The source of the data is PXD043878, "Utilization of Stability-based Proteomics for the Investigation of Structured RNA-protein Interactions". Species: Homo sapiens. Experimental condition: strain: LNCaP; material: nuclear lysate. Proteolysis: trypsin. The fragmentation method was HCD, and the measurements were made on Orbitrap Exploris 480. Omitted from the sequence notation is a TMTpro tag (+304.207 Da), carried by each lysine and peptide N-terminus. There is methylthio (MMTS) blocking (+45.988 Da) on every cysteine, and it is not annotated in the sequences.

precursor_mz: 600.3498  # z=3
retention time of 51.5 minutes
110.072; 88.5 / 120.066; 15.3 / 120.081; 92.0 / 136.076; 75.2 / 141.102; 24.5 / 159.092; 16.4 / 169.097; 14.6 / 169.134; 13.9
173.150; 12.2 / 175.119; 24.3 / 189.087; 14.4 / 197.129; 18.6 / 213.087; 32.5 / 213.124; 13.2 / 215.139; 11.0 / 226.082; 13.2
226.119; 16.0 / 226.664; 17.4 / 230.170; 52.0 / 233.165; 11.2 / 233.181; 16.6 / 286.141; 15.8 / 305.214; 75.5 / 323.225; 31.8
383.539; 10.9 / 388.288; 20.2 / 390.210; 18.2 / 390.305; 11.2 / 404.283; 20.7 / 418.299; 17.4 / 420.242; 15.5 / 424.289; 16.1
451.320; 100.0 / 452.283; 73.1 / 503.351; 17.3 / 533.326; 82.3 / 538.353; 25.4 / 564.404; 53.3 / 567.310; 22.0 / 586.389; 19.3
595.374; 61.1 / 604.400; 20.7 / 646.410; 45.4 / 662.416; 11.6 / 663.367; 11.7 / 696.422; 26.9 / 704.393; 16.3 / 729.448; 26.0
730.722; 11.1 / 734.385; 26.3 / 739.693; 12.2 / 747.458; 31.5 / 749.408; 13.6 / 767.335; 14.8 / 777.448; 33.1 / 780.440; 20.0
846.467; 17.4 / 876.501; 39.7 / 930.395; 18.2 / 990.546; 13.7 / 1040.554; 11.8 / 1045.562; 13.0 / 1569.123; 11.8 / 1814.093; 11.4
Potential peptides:
#1 LDLTENLTGSK (firm)
PTMs: only the fixed ones
Calculated mass: 1798.0333 Da
Mass error: -3.2 ppm
Share of listed intensity explained: 32%
Organism: Homo sapiens
Precursor neutral mass: 1798.028 Da
Order taken from the database: none
Peaks accounted for: y1 451.32, b2 533.33, intact tag 305.21, y3 595.37, b3 646.41, b5 876.50, b4 747.46, y4 696.42, b4-H2O 729.45, y2 538.35, b1 418.30, b6 990.55, a1 390.31